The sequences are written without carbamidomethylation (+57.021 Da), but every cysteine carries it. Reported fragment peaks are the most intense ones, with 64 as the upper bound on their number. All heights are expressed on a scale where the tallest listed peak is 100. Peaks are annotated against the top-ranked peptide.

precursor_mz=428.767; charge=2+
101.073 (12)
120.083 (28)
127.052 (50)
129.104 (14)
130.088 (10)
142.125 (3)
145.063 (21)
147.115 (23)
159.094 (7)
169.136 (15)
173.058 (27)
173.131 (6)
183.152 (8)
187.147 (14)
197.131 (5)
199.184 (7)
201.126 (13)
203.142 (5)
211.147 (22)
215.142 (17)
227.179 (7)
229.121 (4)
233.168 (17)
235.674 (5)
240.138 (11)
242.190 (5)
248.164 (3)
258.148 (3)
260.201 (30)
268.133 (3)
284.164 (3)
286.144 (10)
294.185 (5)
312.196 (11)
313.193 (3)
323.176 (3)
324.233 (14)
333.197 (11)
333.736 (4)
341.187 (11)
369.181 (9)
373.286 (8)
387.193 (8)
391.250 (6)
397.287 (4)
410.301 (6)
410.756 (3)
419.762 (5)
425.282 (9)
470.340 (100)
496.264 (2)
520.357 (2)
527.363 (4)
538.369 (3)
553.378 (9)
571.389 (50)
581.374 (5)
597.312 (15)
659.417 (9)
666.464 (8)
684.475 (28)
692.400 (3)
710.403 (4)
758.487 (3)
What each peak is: y1 +K at 147.115, y2 +L at 260.201, y3 +L at 373.286, y4 +P at 470.340, y4++ at 235.674, y5 +T at 571.389, y6 +L at 684.475, b2 +GD at 173.058, b3 +L at 286.144, b4 +T at 387.193, y1-H2O at 129.104, y1-NH3 at 130.088, y2-H2O at 242.190, y5-H2O at 553.378, y6-H2O at 666.464, y6-H2O++ at 333.736, y7-H2O++ at 391.250, b3-H2O at 268.133, b4-H2O at 369.181, a2 at 145.063, a3 at 258.148, prec-H2O++ at 419.762, PL-CO internal at 183.152, LT-CO internal at 187.147, LT-H2O internal at 197.131, LL-CO internal at 199.184, DL-CO internal at 201.126, PL internal at 211.147, LT internal at 215.142, LL internal at 227.179, DL internal at 229.121, LTP-H2O internal at 294.185, LTP internal at 312.196, PLL internal at 324.233, LTPL internal at 425.282
Match: GDLTPLLK
Certainty: very high
Chemical formula: C39H69N9O12 | Bond coverage: 6 of 7 | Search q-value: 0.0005 | Order not fixed by the main ion series: G1-D2

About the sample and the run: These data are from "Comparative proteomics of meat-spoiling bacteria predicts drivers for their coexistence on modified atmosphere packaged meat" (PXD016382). Sample conditions: material: bacterial cells; medium: meat simulation medium; time: exponential growth phase. Cleaved with trypsin. These are HCD spectra acquired on Q Exactive HF-X.